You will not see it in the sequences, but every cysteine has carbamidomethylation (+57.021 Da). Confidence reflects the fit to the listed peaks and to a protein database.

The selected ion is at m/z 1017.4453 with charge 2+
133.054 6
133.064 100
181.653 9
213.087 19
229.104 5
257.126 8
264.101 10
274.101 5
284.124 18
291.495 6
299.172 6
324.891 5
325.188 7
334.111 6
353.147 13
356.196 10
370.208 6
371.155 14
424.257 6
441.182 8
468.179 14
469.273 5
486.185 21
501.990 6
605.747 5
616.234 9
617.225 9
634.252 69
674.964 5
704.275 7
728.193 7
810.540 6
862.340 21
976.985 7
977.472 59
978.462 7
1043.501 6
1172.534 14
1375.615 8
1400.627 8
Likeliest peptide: LGGAAVGESATEEPMPDASNM (prob. 0.90)
Elemental formula: C82H132N22O34S2
Mass error: +2.1 ppm
Source protein: Copper-sensing transcriptional repressor CsoR (csoR, P9WP49)
Residues: 99-119
Observed mass: 2032.876 Da
Order not shown by the fragments: L1-A4, G7-E12, P14-M15, P16-S19, N20-M21
What each peak is:
634.25 y6
862.34 y8
284.12 int. PDA
1172.53 b13
371.16 int. PDAS
264.10 y2
617.23 y6-17
616.23 y6-18
441.18 int. PMPD
1400.63 b15
370.21 b5
299.17 b4
334.11 y3-17
1043.50 b12
469.27 b6
274.10 int. GES

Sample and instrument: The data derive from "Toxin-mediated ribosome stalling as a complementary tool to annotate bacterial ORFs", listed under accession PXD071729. The sample analysed here came from Mycobacterium tuberculosis H37Rv. Protease: trypsin. Spectrometer: Orbitrap Eclipse.